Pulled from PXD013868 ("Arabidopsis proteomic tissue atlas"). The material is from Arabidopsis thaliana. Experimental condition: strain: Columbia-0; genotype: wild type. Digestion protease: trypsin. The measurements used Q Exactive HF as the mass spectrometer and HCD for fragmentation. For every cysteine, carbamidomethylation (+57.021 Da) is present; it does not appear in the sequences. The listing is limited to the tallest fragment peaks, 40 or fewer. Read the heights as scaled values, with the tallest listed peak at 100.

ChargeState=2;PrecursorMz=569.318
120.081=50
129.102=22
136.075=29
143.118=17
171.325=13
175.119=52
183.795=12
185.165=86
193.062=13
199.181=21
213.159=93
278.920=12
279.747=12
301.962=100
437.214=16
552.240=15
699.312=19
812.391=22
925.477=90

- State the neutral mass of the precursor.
  1136.621 Da = 2 × (m/z − 1.00728).

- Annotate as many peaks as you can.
  213.159	b2+
925.477	y7+
185.165	a2+
175.119	y1+
120.081	Imm-F
812.391	y6+
699.312	y5+
437.214	y3+
552.240	y4+

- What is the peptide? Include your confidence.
  - IVILFDFDR (99%)

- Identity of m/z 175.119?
  m/z 175.119 = y1+; the last residue (R), charge 1+.

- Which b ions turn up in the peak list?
  b2.

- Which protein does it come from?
  Thiamine phosphate phosphatase-like protein (At4g29530, Q9SU92), residues 4 to 12 (other genes whose proteins hold it: 4).